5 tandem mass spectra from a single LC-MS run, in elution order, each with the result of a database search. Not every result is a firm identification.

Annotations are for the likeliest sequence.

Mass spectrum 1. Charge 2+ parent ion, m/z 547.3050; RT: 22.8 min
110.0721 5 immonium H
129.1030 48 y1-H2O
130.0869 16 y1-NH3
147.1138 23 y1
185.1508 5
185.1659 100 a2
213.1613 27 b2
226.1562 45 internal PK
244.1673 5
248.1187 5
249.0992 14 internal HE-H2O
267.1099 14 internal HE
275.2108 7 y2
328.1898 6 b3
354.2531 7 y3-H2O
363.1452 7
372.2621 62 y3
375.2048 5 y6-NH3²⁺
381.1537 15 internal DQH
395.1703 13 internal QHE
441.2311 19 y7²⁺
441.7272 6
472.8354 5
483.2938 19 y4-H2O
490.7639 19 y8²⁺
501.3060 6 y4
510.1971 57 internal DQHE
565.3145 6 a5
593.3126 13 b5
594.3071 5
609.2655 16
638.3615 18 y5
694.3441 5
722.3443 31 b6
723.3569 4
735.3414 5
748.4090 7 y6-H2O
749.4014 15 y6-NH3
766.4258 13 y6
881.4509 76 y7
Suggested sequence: LVDQHEPKK
Reliability: 99%

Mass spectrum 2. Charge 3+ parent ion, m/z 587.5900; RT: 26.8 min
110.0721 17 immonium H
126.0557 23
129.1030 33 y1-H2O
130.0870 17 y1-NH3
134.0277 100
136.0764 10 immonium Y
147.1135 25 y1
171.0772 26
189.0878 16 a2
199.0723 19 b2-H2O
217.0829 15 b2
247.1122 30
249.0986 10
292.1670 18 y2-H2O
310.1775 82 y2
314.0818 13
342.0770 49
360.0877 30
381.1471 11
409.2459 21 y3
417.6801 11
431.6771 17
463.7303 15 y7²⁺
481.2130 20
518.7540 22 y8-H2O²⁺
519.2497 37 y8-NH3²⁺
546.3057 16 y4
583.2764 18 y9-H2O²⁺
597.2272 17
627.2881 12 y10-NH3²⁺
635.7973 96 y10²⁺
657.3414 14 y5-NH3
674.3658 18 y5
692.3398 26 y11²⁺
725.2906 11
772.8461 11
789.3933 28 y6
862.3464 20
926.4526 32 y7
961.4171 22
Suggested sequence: ESC[Carbamidomethyl]LSEQHDQHVYK isolated at M+1
Reliability: 70%
Alternative assignments: ESC[Carbamidomethyl]LSEQ[Deamidated]HDQHVYK - 15%

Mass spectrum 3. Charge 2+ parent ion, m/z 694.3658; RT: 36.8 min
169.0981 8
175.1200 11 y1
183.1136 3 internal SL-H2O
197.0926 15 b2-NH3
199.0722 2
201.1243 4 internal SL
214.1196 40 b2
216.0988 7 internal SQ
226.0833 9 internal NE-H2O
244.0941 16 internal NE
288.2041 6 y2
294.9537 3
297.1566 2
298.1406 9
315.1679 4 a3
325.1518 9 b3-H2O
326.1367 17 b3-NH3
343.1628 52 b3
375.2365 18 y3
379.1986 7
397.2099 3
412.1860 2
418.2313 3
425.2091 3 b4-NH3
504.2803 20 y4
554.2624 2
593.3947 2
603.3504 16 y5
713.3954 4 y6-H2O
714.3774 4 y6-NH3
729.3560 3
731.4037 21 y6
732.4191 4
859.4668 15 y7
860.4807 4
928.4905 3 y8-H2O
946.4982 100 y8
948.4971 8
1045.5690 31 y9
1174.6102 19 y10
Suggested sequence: VNEVSQQVESLR
Reliability: 99%

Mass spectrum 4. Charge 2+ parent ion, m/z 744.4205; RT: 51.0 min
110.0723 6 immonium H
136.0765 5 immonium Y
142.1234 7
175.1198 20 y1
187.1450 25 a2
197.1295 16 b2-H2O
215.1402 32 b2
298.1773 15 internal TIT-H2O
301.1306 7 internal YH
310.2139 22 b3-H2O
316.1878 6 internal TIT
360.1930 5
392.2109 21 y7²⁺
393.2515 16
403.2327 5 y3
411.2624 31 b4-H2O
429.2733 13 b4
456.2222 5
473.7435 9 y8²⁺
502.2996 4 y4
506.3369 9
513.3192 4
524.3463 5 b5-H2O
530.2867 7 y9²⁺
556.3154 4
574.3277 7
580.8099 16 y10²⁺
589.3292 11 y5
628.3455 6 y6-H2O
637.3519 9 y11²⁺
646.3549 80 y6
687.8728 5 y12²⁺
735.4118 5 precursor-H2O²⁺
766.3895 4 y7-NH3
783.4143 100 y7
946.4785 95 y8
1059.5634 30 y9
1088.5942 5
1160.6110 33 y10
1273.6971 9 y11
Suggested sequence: LTITLYHGSVVER
Reliability: 99%

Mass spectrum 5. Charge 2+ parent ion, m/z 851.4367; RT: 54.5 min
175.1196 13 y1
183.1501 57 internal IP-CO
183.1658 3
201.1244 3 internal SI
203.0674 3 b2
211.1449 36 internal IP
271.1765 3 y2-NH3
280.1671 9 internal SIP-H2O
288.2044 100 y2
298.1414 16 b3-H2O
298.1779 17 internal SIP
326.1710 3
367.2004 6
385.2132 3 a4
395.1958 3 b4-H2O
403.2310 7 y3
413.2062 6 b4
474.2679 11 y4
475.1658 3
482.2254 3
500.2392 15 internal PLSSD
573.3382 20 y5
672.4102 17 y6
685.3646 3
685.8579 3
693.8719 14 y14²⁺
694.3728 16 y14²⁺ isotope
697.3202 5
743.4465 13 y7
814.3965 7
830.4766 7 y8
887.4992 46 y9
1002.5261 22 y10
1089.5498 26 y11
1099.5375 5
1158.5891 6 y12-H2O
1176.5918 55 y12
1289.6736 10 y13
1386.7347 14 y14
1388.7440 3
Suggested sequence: DSIPLSSDGSAVVADLR
Reliability: 99%

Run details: This one is from Homo sapiens. The technique used to fragment the peptides was HCD.